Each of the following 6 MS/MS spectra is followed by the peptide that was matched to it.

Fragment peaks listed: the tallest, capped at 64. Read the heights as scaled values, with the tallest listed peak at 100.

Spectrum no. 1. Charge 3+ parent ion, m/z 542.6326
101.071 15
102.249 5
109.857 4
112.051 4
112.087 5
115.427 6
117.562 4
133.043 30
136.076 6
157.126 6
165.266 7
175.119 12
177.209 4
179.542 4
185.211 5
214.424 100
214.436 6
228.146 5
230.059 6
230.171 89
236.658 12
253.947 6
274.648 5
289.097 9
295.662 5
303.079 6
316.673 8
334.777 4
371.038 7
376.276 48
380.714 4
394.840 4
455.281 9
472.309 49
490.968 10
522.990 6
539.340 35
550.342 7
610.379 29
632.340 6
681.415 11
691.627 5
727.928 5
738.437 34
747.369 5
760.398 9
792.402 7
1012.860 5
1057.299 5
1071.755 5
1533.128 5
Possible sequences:
#1 K(tmt)NC(cam)QQGAAYK(tmt), 85%
#2 (tmt)-KNC(cam)QQGAAYK(tmt), 10%
The fragments leave the site open.
Assignments, assuming the first: y1 376.276; y2 539.340; y3 610.379; y4 681.415; y5 738.437; b2 472.309; b2++ 236.658; b3 632.340; b3++ 316.673; b4 760.398; b2-NH3 455.281; b2-NH3++ 228.146; imm(Q) 101.071; imm(C(cam)) 133.043; imm(Y) 136.076; cleaved tag 230.171

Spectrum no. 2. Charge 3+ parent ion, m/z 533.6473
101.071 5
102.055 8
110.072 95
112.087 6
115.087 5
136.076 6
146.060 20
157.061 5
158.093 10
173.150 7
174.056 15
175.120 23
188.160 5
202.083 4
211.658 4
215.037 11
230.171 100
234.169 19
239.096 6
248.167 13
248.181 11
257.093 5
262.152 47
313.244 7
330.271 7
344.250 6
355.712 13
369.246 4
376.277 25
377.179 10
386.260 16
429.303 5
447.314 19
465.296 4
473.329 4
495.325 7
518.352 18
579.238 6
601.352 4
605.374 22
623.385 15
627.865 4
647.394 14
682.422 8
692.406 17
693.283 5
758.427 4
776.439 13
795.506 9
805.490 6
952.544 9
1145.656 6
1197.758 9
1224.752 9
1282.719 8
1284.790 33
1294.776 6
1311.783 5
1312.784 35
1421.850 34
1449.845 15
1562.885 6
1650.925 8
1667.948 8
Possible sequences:
#1 HK(tmt)QSLEEAAK(tmt), 99%
Assignments: y1 376.277; y2 447.314; y3 518.352; y4 647.394; y5 776.439; b2 495.325; b2++ 248.167; b3 623.385; b4++ 355.712; b6 952.544; y2-H2O 429.303; y5-H2O 758.427; b3-H2O 605.374; b4-H2O 692.406; b5-H2O 805.490; imm(Q) 101.071; imm(E) 102.055; imm(H) 110.072; cleaved tag 230.171

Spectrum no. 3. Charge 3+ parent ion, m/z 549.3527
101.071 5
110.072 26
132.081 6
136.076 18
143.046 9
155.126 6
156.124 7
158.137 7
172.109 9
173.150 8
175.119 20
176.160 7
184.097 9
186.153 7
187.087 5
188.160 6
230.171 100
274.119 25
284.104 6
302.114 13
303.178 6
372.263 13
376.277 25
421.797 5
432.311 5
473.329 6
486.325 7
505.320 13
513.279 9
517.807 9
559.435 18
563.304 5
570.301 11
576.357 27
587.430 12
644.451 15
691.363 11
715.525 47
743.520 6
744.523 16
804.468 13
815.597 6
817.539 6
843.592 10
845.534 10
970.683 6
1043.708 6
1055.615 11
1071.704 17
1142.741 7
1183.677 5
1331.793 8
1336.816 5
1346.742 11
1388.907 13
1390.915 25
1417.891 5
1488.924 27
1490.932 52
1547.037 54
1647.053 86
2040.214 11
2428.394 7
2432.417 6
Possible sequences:
#1 (tmt)-K(tmt)GVVK(succ)AEK(tmt), 90%
Assignments: y1 376.277; y2 505.320; y3 576.357; y4 804.468; b1 587.430; b2 644.451; b3 743.520; b3++ 372.263; b4++ 421.797; a1 559.435; a3 715.525; cleaved tag 230.171

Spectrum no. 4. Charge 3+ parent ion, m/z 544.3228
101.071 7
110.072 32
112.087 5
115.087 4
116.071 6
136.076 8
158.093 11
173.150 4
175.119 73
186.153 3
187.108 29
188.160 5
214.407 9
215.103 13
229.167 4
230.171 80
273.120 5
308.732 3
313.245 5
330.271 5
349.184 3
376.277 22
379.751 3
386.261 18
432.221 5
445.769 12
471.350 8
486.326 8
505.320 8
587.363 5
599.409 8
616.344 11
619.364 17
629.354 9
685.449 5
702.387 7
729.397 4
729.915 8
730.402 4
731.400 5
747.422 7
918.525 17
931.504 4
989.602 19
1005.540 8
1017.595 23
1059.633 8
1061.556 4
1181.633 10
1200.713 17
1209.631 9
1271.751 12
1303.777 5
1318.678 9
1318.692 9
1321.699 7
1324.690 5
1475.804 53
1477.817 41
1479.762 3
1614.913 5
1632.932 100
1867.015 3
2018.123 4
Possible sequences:
#1 DVIK(tmt)QAQNEK(tmt), 90%
Assignments: y1 376.277; y2 505.320; y3 619.364; y4 747.422; y7 1303.777; b2 215.103; b4 685.449; y4-NH3 730.402; a2 187.108; imm(Q) 101.071; cleaved tag 230.171

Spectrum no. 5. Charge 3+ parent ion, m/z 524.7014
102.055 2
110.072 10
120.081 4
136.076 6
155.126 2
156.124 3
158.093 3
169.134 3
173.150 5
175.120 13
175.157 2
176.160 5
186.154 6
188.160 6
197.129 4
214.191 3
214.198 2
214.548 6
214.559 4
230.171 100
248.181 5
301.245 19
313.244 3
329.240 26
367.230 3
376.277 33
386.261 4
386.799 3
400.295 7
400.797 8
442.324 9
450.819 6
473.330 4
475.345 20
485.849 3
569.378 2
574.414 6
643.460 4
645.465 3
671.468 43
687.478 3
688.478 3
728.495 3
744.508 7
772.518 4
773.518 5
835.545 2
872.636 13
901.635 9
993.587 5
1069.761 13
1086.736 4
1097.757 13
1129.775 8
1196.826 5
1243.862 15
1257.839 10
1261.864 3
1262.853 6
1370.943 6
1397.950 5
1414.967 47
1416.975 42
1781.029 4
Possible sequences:
#1 (tmt)-VIK(tmt)TPVVK(tmt) via the M+1 peak, 99%
Assignments: y1 376.277; y2 475.345; y3 574.414; y4 671.468; y5 772.518; y6 1129.775; b1 329.240; b2 442.324; b3++ 400.295; b4++ 450.819; a1 301.245; cleaved tag 230.171; b3++ isotope 400.797; y5 isotope 773.518

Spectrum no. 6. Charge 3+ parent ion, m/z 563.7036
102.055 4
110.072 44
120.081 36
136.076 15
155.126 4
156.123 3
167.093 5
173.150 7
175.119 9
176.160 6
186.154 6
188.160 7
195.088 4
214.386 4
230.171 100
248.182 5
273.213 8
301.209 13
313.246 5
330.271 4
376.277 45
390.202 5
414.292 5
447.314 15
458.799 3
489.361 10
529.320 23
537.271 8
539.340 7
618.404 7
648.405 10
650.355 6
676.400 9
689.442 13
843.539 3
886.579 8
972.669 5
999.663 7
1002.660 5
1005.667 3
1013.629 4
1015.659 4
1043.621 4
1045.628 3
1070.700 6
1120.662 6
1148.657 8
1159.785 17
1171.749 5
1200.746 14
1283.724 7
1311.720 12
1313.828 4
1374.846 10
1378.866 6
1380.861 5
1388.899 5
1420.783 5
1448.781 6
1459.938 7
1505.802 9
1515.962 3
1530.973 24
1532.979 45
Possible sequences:
#1 (tmt)-ALDK(tmt)IAEIK(tmt) via the M+1 peak, 99%
Assignments: y1 376.277; y2 489.361; y3 618.404; y4 689.442; y6 1159.785; b1 301.209; b2 414.292; b3 529.320; b4 886.579; b5 999.663; b6 1070.700; b8-NH3++ 648.405; a1 273.213; imm(E) 102.055; cleaved tag 230.171

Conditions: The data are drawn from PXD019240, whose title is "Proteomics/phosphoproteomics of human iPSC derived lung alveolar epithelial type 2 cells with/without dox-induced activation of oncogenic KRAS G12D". Sample origin: Homo sapiens. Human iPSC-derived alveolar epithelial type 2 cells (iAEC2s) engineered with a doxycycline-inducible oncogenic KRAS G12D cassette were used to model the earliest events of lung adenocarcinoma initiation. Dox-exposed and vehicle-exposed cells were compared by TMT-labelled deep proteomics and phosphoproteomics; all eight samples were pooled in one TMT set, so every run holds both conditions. Peptides were generated by digestion with trypsin. Spectra were acquired on Q Exactive HF-X. Processing: isotope clusters collapsed and converted to charge 1; other peaks left as measured.